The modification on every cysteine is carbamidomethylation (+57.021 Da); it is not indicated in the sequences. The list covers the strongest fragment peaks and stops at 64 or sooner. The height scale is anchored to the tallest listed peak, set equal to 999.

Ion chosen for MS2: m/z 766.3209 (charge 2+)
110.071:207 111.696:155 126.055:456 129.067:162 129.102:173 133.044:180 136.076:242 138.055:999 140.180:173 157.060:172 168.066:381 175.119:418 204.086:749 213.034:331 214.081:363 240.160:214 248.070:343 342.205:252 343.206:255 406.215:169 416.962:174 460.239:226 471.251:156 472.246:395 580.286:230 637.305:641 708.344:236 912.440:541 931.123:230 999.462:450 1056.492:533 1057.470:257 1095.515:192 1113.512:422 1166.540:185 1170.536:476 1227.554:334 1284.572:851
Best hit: SCGGGGGSFGAGGGFGSR - confident
PTMs: only the fixed ones | Chemical formula: C61H90N22O23S | Theoretical neutral mass: 1530.6270 Da | Precursor mass error: +0.2 ppm | Bonds covered: 11 of 17 | Protein's organism: Homo sapiens | Precursor neutral mass: 1530.627 Da | Peptide ends: one end was not made by the enzyme | Residues the ladder does not order: S1-C2, F9-G10, G13-S17
Annotation: 175.119 y1, 580.286 y6, 637.305 y7, 708.344 y8, 912.440 y10, 999.462 y11, 1056.492 y12, 1113.512 y13, 1170.536 y14, 1227.554 y15, 1284.572 y16, 248.070 b2, 1095.515 y13-H2O, 129.067 int. GA, 133.044 Imm-C(cam)

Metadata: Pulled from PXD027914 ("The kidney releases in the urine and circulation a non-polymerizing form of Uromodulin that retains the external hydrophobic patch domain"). This sample is of Homo sapiens origin. Recorded for this sample: material: urine; method: Orbitrap Exploris 480, FAIMS 3 compensation voltages, 180 min gradient. Cleaved with trypsin. Fragmentation used: HCD.